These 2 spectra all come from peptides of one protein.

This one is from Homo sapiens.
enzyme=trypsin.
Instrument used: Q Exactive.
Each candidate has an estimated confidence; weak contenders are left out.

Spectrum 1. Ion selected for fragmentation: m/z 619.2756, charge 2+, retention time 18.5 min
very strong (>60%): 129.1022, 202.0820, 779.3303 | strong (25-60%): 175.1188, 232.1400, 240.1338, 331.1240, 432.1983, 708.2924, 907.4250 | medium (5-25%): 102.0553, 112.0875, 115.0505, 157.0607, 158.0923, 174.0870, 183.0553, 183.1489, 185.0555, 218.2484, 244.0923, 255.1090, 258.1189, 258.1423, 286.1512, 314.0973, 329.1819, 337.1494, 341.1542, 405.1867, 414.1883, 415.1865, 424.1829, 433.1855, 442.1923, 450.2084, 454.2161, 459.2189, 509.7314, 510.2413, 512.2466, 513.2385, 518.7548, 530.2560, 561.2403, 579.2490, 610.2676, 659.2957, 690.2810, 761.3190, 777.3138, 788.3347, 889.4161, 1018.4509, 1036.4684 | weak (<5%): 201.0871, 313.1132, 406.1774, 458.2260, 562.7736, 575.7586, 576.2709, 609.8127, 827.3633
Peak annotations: 102.06 (E immonium); 112.09 (R-NH3 immonium); 158.09 (y1-NH3); 174.09 (a2); 175.12 (y1); 185.06 (b2-NH3); 201.09 (int. AE); 202.08 (b2); 232.14 (y2); 240.13 (int. EK-H2O); 244.09 (int. NE); 258.14 (int. EK); 313.11 (b3-H2O); 314.10 (b3-NH3); 329.18 (int. EKA); 331.12 (b3); 432.20 (y3-H2O); 433.19 (y3-NH3); 442.19 (b4-NH3); 450.21 (y3); 454.22 (y7++); 458.23 (int. EKAE); 459.22 (b4); 509.73 (y8-H2O++); 512.25 (b5-H2O); 530.26 (b5); 561.24 (y4-H2O); 575.76 (y9++); 579.25 (y4); 610.27 (p-H2O++); 659.30 (b6); 690.28 (y5-H2O); 708.29 (y5); 761.32 (y6-H2O); 779.33 (y6); 788.33 (b7); 889.42 (y7-H2O); 907.43 (y7); 1018.45 (y8-H2O); 1036.47 (y8)
Candidate: SNEKAEEW[Dioxidation]GR
Est. probability: 90%

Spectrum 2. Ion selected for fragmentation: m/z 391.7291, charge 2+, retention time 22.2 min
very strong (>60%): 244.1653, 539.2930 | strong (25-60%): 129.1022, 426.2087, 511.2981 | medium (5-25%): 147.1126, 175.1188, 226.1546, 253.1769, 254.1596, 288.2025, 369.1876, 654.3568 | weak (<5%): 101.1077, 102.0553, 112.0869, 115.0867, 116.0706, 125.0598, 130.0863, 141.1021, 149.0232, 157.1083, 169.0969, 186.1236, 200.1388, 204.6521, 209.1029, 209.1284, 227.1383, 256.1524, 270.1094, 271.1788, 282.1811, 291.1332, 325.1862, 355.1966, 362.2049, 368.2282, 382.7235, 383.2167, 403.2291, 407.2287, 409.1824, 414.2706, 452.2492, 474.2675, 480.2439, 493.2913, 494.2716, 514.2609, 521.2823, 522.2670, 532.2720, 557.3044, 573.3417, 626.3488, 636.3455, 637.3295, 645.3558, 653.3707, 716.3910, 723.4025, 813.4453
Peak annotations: 101.11 (K immonium); 112.09 (R-NH3 immonium); 129.10 (y1-H2O); 130.09 (y1-NH3); 147.11 (y1); 226.15 (y2-H2O); 227.14 (y2-NH3); 244.17 (y2); 254.16 (b2); 270.11 (int. PDG); 369.19 (b3); 382.72 (p-H2O++); 383.22 (p-NH3++); 409.18 (b4-NH3); 414.27 (y4); 426.21 (b4); 480.24 (int. PDGLP); 511.30 (a5); 521.28 (b5-H2O); 522.27 (b5-NH3); 539.29 (b5); 626.35 (y6); 636.35 (b6)
Candidate: RPDGLPK
Est. probability: 99%

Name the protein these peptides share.
Serum amyloid A-4 protein (SAA4, P35542).

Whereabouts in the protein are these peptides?
SNEKAEEWGR (104-113), RPDGLPK (122-128).

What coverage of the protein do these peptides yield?
17 of its 130 residues (13%).